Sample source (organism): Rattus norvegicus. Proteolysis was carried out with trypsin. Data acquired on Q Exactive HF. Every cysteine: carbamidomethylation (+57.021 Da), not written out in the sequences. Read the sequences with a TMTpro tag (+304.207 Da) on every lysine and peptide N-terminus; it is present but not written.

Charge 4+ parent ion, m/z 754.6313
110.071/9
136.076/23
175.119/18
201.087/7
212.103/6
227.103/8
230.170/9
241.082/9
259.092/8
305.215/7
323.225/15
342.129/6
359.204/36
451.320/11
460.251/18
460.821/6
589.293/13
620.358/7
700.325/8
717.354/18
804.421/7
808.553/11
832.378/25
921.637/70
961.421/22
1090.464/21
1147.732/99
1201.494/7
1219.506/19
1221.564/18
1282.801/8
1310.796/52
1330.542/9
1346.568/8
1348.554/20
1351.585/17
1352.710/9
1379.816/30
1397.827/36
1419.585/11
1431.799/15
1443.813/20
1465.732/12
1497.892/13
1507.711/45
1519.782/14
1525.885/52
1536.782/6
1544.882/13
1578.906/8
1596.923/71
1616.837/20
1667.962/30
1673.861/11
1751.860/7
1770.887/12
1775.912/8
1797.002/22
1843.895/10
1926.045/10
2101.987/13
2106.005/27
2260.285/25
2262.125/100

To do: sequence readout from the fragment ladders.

A neutral mass of 3014.496 Da follows from the precursor at m/z 754.6313 with charge 4+.

y-ion series, C-terminus onward, starting at 19.018 (water plus a proton):
y1 175.119: +156.101 = R
y3 359.204: +184.085 = a gap consistent with P + S
y4 460.251: +101.047 = T
y5 589.293: +129.042 = E
y6 717.354: +128.061 = Q
y7 832.378: +115.024 = D
y8 961.421: +129.043 = E
y9 1090.464: +129.043 = E
y10 1219.506: +129.042 = E
y11 1348.554: +129.048 = E
y12 1419.585: +71.031 = A
From the end of the y ladder to the whole peptide (MH+): 1595.92 = a gap (residues unknown)

Take a proton (1.007) as the start and read the b series from the N-terminus:
b2 808.553: +807.546 = a gap consistent with A + K(+304.21), after taking off the terminal +304.21
b3 921.637: +113.084 = L/I
b5 1147.732: +226.095 = a gap consistent with E + P
b6 1310.796: +163.064 = Y
b7 1397.827: +87.031 = S
b8 1525.885: +128.058 = Q
b9 1596.923: +71.038 = A
b10 1667.962: +71.039 = A
b11 1797.002: +129.040 = E
b12 1926.045: +129.043 = E

Combined: [807.546 Da]L[226.095 Da]YSQAAEEEEDQET[184.085 Da]R. These steps give only the mass of each gap. Each L may be isoleucine.

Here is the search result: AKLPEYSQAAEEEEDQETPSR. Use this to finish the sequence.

807.546 Da is (tmtpro)-AK(tmtpro), whose residues add up to 807.546.
226.095 Da is PE, whose residues add up to 226.095.
184.085 Da is PS, whose residues add up to 184.085.
Peptide mass: 3014.497 Da (calculated).

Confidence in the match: 0.99
Peak labels:
136.076 imm. Y
175.119 y1
201.087 int AE
227.103 int PE
241.082 int EE-H2O
259.092 int EE
305.215 tag ion
359.204 y3
460.251 y4
589.293 y5
700.325 y6-NH3
717.354 y6
808.553 b2
832.378 y7
921.637 b3
961.421 y8
1090.464 y9
1147.732 b5
1201.494 y10-H2O
1219.506 y10
1282.801 a6
1310.796 b6
1330.542 y11-H2O
1348.554 y11
1379.816 b7-H2O
1397.827 b7
1419.585 y12
1497.892 a8
1525.885 b8
1578.906 b9-H2O
1596.923 b9
1667.962 b10
1797.002 b11
1926.045 b12